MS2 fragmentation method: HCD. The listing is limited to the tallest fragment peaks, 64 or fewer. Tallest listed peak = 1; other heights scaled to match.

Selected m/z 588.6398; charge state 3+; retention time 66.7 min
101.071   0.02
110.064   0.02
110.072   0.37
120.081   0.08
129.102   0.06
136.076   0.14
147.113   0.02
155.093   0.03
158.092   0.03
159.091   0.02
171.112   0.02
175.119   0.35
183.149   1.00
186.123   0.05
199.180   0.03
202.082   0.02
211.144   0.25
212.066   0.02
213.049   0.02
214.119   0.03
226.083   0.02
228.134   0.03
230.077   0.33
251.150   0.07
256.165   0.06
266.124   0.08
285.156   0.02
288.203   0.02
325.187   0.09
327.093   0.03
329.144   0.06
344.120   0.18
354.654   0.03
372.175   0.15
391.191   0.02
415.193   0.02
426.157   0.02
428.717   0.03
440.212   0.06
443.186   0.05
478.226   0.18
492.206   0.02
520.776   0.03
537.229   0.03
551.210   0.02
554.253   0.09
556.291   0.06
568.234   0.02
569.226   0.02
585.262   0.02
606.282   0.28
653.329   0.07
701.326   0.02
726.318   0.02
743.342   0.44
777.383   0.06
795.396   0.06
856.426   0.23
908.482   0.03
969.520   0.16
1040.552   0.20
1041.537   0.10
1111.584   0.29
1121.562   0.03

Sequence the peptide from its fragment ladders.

Neutral mass 1762.898 Da (precursor m/z 588.6398, 3+).

Take water plus a proton (19.018) as the start and read the y series from the C-terminus:
y1 175.119: +156.101 = R
y3 391.191: +216.072 = a gap that fits D + T, or E + S (order open)
y4 478.226: +87.035 = S
y5 606.282: +128.056 = Q
y6 743.342: +137.060 = H
y7 856.426: +113.084 = L/I
y8 969.520: +113.094 = L/I
y9 1040.552: +71.032 = A
y10 1111.584: +71.032 = A
Gap between the last y ion and the whole peptide (MH+): 652.32 = an unresolved gap

The b series goes from the N-terminus, and its starting value is a proton (1.007):
b2 211.144: +210.137 = a gap that fits L/I + P (order open)
b3 325.187: +114.043 = N
b4 440.212: +115.025 = D
b5 554.253: +114.041 = N
b6 653.329: +99.076 = V
b8 795.396: +142.067 = tentatively A + A
b9 908.482: +113.086 = L/I

Partial sequence: (210.137 Da)NDNVAALLHQS(216.072 Da)R. Read L as L or I.

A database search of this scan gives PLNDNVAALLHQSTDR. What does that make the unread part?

The gap of 210.137 is PL, calculated 210.137.
The gap of 216.072 is TD, calculated 216.075.
Calculated mass 1762.896 Da; observed 1762.898 Da.

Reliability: almost certain, 99%
Fragment matches:
- 175.119: y1 +R
- 391.191: y3 +TD
- 478.226: y4 +S
- 606.282: y5 +Q
- 743.342: y6 +H
- 372.175: y6^2+
- 856.426: y7 +L
- 428.717: y7^2+
- 969.520: y8 +L
- 1040.552: y9 +A
- 520.776: y9^2+
- 1111.584: y10 +A
- 556.291: y10^2+
- 777.383: y14^2+
- 211.144: b2 +PL
- 325.187: b3 +N
- 440.212: b4 +D
- 554.253: b5 +N
- 653.329: b6 +V
- 795.396: b8 +AA
- 908.482: b9 +L
- 158.092: y1-17
- 726.318: y6-17
- 537.229: b5-17
- 183.149: a2
- 171.112: int(VA)
- 186.123: int(NV-28)
- 202.082: int(ND-28)
- 214.119: int(NV)
- 228.134: int(LN)
- 230.077: int(ND)
- 251.150: int(LH)
- 256.165: int(AAL)
- 266.124: int(HQ)
- 285.156: int(NVA)
- 329.144: int(DNV)
- 344.120: int(NDN)
- 443.186: int(NDNV)
- 101.071: imm Q
- 110.072: imm H